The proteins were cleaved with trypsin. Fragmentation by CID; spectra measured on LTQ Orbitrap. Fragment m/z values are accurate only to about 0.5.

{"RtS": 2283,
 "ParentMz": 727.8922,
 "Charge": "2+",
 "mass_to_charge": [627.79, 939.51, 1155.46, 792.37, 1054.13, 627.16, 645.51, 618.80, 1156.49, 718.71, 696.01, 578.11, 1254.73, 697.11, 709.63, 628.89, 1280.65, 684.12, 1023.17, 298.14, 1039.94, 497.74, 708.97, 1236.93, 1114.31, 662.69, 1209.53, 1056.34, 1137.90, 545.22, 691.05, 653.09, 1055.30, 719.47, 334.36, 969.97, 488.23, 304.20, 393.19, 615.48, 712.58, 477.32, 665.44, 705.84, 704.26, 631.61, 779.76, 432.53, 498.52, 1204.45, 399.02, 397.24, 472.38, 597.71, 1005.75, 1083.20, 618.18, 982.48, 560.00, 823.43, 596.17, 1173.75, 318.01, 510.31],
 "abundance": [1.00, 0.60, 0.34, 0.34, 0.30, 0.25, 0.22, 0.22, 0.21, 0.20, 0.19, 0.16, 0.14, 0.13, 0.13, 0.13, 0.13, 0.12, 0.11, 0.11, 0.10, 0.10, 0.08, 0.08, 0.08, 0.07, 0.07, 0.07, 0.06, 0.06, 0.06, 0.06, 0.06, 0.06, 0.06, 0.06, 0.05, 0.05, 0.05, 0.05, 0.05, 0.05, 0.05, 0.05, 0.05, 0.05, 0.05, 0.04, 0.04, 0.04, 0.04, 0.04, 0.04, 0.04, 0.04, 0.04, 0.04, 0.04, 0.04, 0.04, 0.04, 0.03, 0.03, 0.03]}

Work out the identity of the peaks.
304.20 [y2 +ER], 645.51 [y5 +NVK], 792.37 [y6 +F], 939.51 [y7 +F], 1155.46 [y9 +TD], 578.11 [y9(2+)], 1254.73 [y10 +V], 627.79 [y10(2+)], 1280.65 [b11], 618.80 [y10-H2O(2+)], 488.23 [a5], 718.71 [parent-H2O(2+)], 1156.49 [y9 iso1]

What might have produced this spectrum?
1. TVVTDFFNVKER, probability 99%

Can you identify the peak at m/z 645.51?
The peak at m/z 645.51 comes from y5, that is, the last 5 residues (NVKER), charge 1+.

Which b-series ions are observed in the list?
b11.

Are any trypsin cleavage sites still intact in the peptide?
Yes; the enzyme missed 1, after K10.

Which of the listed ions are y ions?
y2, y5, y6, y7, y9 and y10.